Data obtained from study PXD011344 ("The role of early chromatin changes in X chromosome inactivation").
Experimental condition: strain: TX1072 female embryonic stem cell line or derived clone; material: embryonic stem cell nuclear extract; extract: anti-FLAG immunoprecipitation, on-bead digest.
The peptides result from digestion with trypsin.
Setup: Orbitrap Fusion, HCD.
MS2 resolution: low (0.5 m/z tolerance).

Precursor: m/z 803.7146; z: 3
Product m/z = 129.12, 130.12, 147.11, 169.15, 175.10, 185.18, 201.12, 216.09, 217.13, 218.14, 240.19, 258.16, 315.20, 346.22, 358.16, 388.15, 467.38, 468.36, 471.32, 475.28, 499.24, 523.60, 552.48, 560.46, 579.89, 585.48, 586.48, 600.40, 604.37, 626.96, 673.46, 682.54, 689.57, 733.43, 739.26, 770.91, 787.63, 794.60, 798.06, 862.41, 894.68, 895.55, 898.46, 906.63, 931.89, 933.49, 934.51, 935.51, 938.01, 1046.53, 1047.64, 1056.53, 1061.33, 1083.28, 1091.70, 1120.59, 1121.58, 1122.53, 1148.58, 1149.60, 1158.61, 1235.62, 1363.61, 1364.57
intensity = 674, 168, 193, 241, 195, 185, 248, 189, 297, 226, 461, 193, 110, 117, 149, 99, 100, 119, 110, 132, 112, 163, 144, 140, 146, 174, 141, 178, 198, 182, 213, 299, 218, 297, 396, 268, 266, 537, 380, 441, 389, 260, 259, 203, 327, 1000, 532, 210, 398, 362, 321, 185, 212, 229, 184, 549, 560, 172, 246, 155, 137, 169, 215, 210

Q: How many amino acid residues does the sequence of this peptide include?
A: 21 residues long.

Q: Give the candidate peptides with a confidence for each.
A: LMEDRIAECSSQLAEEEEKAK (almost certain)

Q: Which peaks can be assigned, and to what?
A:
| m/z | ion |
|---|---|
| 129.12 | y1-H2O |
| 147.11 | y1 |
| 201.12 | y2-NH3 |
| 217.13 | a2 |
| 218.14 | y2 |
| 346.22 | y3 or a3 |
| 467.38 | y8²⁺ |
| 475.28 | y4 |
| 604.37 | y5 |
| 673.46 | b12-H2O²⁺ or y18-H2O³⁺ |
| 682.54 | b12²⁺ |
| 733.43 | y6 |
| 739.26 | b13²⁺ |
| 798.06 | parent-H2O³⁺ |
| 862.41 | y7 |
| 894.68 | b16-H2O²⁺ |
| 933.49 | y8 |
| 934.51 | y8 13C |
| 1046.53 | y9 |
| 1083.28 | y19²⁺ |
| 1148.58 | b10 or y20²⁺ |
| 1235.62 | b11 |
| 1363.61 | b12 |
| 1364.57 | b12 13C |

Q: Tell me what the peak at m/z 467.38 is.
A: The ion y8²⁺ accounts for m/z 467.38: the last 8 residues (AEEEEKAK), charge 2+.

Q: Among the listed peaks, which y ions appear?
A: y1, y2, y4, y5, y6, y7, y8, y9 and y19.

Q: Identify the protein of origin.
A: Myosin-10 (Myh10, Q61879), residues 1003 to 1023.